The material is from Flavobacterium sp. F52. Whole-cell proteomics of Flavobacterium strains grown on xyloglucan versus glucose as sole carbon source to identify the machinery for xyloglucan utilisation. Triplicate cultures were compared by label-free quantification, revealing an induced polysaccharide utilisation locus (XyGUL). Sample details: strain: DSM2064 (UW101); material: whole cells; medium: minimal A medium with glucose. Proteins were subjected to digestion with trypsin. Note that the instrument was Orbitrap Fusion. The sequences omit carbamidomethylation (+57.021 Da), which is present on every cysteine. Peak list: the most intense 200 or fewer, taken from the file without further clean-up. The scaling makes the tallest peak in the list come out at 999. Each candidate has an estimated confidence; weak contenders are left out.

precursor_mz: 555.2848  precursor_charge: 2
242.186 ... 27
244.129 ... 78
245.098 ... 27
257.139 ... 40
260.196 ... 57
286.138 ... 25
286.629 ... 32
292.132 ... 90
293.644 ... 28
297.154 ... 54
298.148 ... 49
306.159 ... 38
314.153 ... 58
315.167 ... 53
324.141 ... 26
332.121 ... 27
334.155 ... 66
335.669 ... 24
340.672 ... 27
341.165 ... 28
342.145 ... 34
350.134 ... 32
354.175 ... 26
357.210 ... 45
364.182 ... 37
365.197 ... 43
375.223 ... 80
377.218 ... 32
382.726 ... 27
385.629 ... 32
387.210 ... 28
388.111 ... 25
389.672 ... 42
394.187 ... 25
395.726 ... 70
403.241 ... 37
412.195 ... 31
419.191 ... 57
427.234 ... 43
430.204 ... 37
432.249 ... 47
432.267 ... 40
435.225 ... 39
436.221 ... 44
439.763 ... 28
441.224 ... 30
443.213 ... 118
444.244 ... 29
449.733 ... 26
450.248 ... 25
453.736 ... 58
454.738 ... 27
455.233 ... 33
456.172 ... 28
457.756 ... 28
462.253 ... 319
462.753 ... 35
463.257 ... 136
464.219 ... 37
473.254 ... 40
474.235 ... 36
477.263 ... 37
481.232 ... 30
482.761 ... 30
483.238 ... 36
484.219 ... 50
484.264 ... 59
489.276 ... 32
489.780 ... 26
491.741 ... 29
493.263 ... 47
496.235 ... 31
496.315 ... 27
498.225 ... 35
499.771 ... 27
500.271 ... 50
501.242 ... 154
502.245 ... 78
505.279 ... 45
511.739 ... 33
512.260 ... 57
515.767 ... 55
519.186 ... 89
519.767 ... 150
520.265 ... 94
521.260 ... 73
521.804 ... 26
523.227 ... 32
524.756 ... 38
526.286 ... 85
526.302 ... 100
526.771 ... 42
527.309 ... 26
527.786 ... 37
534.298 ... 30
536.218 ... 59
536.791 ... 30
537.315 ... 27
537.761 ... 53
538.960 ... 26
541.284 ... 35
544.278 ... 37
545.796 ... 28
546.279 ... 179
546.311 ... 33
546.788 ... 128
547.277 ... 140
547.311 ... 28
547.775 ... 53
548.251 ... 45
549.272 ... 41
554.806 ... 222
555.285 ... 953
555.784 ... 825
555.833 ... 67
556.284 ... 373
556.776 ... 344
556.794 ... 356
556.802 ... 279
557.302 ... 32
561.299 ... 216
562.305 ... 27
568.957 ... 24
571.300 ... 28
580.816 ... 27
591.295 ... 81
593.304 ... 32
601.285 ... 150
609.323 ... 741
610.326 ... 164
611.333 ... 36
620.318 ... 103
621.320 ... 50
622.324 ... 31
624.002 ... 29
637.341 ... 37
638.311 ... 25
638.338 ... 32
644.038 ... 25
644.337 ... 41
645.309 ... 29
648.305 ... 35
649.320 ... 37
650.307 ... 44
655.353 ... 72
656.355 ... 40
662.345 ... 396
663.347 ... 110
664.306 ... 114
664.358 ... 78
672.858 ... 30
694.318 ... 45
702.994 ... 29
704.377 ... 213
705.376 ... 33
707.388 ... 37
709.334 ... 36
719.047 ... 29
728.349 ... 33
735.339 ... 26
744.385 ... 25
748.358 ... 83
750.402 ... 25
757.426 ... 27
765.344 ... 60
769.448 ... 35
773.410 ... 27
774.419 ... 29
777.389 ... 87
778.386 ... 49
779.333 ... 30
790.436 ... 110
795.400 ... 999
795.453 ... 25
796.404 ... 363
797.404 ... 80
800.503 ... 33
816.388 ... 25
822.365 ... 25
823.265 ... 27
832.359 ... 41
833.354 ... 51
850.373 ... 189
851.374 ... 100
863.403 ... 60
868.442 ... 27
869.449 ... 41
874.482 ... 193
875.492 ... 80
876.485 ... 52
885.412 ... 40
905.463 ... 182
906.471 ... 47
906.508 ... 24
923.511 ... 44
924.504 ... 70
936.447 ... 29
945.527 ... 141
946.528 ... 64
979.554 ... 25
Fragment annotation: 260.196 is y2 +LK, 375.223 is y3 +D, 462.253 is y4 +S, 609.323 is y5 +F, 795.400 is y6 +W, 923.511 is y7 +K, 519.767 is y8^2+ +D, 315.167 is b3 +ADK, 501.242 is b4 +W, 648.305 is b5 +F, 735.339 is b6 +S, 850.373 is b7 +D, 242.186 is y2-H2O, 357.210 is y3-H2O, 444.244 is y4-H2O, 777.389 is y6-H2O, 453.736 is y7-NH3^2+, 297.154 is b3-H2O, 483.238 is b4-H2O, 484.219 is b4-NH3, 832.359 is b7-H2O, 833.354 is b7-NH3, 473.254 is a4, 620.318 is a5, 546.279 is precursor-H2O^2+, 555.285 is precursor^2+, 332.121 is int FSD-H2O, 350.134 is int FSD, 430.204 is int DKW, 463.257 is y4 isotope, 502.245 is b4 isotope, 520.265 is y8^2+ isotope, 555.784 is precursor^2+ isotope, 556.284 is precursor^2+ 2nd isotope, 610.326 is y5 isotope, 611.333 is y5 2nd isotope, 621.320 is a5 isotope, 622.324 is a5 2nd isotope, 778.386 is y6-H2O isotope, 796.404 is y6 isotope, 797.404 is y6 2nd isotope, 851.374 is b7 isotope
Candidate: ADKWFSDLK [confident]
Modifications: none
Elemental formula: C52H76N12O15
Intensity explained: 44%
Order not shown by the fragments: L8-K9